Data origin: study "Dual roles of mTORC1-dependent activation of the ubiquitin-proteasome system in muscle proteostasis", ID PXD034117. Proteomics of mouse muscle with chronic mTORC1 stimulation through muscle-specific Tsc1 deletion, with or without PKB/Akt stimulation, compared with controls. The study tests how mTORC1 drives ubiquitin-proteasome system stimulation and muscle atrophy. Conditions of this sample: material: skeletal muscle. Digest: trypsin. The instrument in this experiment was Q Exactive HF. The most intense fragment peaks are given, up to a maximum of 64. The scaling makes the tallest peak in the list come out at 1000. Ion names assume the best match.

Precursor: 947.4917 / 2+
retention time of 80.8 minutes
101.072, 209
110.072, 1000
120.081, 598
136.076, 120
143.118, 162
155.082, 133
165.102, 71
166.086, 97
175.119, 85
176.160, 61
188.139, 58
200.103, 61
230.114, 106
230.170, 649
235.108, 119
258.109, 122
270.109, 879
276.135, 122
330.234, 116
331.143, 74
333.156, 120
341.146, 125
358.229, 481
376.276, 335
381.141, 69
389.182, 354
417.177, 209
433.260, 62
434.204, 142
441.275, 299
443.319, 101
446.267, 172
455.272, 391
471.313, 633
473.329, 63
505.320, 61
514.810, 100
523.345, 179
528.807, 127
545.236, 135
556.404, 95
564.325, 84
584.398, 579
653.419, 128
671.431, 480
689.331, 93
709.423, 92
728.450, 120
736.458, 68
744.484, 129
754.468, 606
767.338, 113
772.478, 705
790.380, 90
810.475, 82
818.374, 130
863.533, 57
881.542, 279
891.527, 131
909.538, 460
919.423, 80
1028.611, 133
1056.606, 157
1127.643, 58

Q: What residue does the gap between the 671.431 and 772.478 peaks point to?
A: The difference is 101.047, which corresponds to threonine (T), residue mass 101.048.

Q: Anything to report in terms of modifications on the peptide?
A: Yes, modified as follows: a TMT 6/10/11-plex tag on the N-terminus.

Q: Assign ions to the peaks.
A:
ion	m/z
y1	166.086
y7	767.338
b1	358.229
b2	471.313
b3	584.398
b4	671.431
b5	772.478
b6	909.538
b7	1056.606
b7(2+)	528.807
b8	1127.643
b8(2+)	564.325
y3-18	333.156
b4-18	653.419
b5-18	754.468
b6-18	891.527
a1	330.234
a2	443.319
a3	556.404
a5	744.484
a6	881.542
a7	1028.611
int. PG	155.082
int. PGD	270.109
int. FQ	276.135
int. APGD	341.146
int. PGDF	417.177
int. PGDFQ	545.236
imm Q	101.072
imm H	110.072
imm F	120.081
intact tag	230.170

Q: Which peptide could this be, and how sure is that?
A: [TMT6plex]-QLISTHFAPGDFQGF
Confidence: 99%

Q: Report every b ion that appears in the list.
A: b1, b2, b3, b4, b5, b6, b7 and b8.

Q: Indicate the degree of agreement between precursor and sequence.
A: Calc. m/z 947.4885, error +3.4 ppm.

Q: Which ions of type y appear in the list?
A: y1 and y7.

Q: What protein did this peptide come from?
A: Basement membrane-specific heparan sulfate proteoglycan core protein (Hspg2, Q05793), residues 1342 to 1356.